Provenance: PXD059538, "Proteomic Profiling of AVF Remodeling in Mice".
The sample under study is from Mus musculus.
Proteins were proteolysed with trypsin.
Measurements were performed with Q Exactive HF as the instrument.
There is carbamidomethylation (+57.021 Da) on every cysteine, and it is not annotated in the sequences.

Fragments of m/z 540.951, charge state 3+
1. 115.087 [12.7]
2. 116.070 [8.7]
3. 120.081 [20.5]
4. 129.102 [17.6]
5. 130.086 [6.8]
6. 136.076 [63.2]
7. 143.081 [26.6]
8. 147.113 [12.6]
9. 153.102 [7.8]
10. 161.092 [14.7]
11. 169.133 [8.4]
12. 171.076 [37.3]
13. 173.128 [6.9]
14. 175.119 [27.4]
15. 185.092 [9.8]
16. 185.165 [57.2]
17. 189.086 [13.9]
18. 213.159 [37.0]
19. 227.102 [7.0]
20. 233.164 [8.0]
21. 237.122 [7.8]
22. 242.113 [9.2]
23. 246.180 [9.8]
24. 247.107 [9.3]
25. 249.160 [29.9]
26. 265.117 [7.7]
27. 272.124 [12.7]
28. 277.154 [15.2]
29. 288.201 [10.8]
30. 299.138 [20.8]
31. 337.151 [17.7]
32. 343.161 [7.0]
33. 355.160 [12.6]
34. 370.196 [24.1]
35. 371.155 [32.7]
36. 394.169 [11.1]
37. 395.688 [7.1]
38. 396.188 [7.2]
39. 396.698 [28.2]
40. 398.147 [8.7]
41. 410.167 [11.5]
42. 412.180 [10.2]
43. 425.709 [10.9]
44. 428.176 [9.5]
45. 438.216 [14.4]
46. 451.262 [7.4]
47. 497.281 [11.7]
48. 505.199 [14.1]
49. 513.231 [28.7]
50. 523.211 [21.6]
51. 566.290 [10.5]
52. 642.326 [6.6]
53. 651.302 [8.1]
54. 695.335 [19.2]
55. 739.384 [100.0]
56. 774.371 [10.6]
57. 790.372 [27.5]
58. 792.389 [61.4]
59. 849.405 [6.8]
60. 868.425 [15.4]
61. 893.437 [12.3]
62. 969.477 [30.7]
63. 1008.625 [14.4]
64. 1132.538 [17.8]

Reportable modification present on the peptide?
Negative.

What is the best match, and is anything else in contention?
VILYYTEPGSHVSR
Chance of being right: 0.99

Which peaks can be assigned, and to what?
[(175.119, "y1"), (642.326, "y6"), (739.384, "y7"), (370.196, "y7^2"), (868.425, "y8"), (969.477, "y9"), (1132.538, "y10"), (213.159, "b2"), (425.709, "y8-H2O^2"), (185.165, "a2"), (242.113, "int. PGS"), (371.155, "int. EPGS"), (136.076, "imm(Y)")]

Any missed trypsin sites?
None present.